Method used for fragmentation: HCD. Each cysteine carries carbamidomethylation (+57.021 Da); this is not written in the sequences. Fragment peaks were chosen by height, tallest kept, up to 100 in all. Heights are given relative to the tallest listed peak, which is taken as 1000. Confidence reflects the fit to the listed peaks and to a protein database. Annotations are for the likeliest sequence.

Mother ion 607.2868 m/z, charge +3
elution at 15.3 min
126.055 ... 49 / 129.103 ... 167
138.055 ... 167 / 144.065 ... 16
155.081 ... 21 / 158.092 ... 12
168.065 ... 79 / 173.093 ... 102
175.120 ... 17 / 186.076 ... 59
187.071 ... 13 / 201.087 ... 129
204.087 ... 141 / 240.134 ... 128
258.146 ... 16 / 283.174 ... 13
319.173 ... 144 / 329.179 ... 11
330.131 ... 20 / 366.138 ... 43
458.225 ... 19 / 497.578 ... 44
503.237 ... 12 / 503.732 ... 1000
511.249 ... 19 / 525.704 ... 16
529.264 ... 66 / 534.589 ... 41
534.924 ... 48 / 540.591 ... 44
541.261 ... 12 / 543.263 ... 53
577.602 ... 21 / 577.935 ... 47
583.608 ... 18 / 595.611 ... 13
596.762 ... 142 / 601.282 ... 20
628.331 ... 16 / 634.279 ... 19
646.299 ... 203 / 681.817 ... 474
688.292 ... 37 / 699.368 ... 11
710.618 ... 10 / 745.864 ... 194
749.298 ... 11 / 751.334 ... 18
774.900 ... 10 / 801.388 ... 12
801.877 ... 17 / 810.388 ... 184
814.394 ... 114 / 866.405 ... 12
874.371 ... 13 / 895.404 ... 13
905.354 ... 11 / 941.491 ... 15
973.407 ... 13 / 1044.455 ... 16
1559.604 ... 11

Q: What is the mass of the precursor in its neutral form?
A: The neutral mass is 1818.839 Da, from (m/z − 1.00728) × 3.

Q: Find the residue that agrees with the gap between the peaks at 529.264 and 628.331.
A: A residue mass of 99.068, that of valine (V), matches the observed gap of 99.067.

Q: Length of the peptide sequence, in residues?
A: Its length is 17 residues.

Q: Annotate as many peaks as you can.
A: 175.120 -> y1, 319.173 -> y3, 634.279 -> y6, 503.732 -> y9^2, 596.762 -> y11^2, 646.299 -> y12^2, 681.817 -> y13^2, 745.864 -> y14^2, 497.578 -> y14^3, 810.388 -> y15^2, 540.591 -> y15^3, 583.608 -> y16^3, 201.087 -> b2, 330.131 -> b3, 458.225 -> b4, 529.264 -> b5, 628.331 -> b6, 699.368 -> b7, 814.394 -> b8, 158.092 -> y1-17, 801.388 -> y15-18^2, 801.877 -> y15-17^2, 511.249 -> b5-18, 173.093 -> a2, 601.282 -> precursor-18^3, 187.071 -> internal AD, 240.134 -> internal EK-18, 258.146 -> internal EK

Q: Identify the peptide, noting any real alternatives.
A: AEEKAVADTRDQ(deam)ADGSR
Reliability: firm, 99%